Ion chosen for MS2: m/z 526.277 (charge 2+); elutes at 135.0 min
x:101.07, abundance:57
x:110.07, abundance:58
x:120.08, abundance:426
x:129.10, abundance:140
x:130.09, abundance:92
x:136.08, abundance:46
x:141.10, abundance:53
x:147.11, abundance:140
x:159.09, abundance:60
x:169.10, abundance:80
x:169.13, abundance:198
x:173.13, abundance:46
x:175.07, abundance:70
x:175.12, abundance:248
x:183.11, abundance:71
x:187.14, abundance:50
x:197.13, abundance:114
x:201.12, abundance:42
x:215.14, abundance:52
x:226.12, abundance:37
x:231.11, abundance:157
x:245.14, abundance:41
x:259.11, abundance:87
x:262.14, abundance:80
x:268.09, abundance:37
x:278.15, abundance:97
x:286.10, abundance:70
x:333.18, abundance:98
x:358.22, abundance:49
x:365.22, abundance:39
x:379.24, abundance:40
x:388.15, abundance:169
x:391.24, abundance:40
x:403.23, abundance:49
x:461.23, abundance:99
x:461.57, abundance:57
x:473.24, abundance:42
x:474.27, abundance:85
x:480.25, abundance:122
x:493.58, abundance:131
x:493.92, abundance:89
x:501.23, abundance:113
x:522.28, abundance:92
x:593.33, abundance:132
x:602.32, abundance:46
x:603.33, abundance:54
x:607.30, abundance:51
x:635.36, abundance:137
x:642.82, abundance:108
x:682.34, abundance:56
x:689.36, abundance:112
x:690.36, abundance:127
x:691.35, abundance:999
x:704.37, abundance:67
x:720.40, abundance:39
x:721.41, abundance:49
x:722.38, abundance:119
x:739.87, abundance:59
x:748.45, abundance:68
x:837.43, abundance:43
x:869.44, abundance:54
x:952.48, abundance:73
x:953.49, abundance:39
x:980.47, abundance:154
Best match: VT[Dehydrated]FELFADK
How sure: 85%
Could also be: nothing close
PTMs: dehydration on T2 | Elemental formula: C51H74N10O14 | Explained intensity: 25% | Bond coverage: 8 of 8 | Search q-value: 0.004 | Protein: Peptidyl-prolyl cis-trans isomerase (D0EKR3) | Observed mass: 1050.539 Da | Order taken from the database: none
Fragment ions:
imm(F)	120.08
y1-18	129.10
y1-17	130.09
y1	147.11
b2	183.11
y2	262.14
y3	333.18
internal T[Dehydrated]FEL	473.24
y4	480.25
y5	593.33
y6-18	704.37
y6	722.38
y7	869.44
y8	952.48

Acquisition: Sample conditions: organism: Gallus gallus; fraction: high-pH fraction 7. The proteins had been digested by trypsin. Instrument and fragmentation method: Q Exactive, HCD.